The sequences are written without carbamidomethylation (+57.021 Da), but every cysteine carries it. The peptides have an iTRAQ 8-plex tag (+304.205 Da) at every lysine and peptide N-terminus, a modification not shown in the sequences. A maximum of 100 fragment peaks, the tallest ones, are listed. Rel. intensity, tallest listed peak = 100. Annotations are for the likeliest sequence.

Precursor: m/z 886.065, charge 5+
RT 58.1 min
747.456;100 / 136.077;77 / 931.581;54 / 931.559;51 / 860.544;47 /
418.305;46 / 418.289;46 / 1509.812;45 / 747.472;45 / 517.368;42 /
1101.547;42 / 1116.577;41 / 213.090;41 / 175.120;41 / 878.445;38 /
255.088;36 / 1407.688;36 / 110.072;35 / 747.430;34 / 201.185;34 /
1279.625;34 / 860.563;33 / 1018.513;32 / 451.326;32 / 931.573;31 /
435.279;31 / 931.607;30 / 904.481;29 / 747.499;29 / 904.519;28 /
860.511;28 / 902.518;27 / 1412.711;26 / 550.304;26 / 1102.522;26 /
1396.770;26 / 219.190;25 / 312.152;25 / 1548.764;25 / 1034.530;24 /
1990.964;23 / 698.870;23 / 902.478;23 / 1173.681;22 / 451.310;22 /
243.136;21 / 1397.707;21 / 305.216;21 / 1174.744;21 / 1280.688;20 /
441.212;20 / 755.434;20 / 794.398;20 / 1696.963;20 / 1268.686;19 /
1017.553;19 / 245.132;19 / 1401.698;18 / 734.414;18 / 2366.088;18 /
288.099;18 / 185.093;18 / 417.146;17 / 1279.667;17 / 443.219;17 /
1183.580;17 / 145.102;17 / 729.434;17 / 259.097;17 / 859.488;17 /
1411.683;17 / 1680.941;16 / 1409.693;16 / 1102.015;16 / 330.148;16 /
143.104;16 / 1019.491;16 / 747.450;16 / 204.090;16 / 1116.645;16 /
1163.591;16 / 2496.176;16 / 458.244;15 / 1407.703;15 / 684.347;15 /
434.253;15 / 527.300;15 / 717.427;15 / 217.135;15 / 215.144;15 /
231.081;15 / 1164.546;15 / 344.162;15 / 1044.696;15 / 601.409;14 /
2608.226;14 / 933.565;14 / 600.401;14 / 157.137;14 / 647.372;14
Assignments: {"110.072": "immonium H", "175.120": "y1", "305.216": "whole tag", "434.253": "b1", "435.279": "y3", "550.304": "y4", "698.870": "b10^2", "878.445": "y7", "904.481": "b14^2", "1018.513": "y18^2", "1034.530": "y9", "1163.591": "y10", "1268.686": "b9", "1396.770": "b10", "1407.688": "y12", "1509.812": "b11"}
Possible peptides: {"EALDGLDHLQILGQPGTTGGLIDVTAEPFEGVNVDDLFR": "90%"}
Modified residues: only the fixed ones | Molecular formula: C189[13C]7H309N50[15N]O65 | Calculated monoisotopic mass: 4425.2647 Da | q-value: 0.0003 | Stretches of unproven order: A2-L9, L12-Q14, P15-L21, I22-E27, P28-F29, G31-V32, N33-D35, L37-F38

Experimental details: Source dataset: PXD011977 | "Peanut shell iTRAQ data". The material is from Arachis hypogaea. Sample conditions: run type: fraction series; material: shell; extract: high-pH reversed-phase peptide fraction; itraq channels: mixed treatment conditions. Proteolysis: trypsin. The data come from TripleTOF 5600.